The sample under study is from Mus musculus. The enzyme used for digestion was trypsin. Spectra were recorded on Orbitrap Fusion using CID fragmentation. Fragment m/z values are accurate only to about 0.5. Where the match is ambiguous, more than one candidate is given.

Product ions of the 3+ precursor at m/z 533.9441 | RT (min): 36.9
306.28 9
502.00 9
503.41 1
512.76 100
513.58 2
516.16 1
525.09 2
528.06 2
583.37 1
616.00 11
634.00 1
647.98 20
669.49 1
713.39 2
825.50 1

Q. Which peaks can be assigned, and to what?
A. 306.28 y2, 502.00 b7++, 528.06 precursor-H2O+++, 647.98 b9++, 669.49 y5, 825.50 y7

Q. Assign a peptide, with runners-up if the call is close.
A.
1. [+229.1629]-RM[+15.9949]IEGVAYEMR (prob. 99%)

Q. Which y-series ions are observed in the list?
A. y2, y5 and y7.

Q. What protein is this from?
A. Myosin-binding protein C, cardiac-type (Mybpc3, O70468), residues 831 to 841.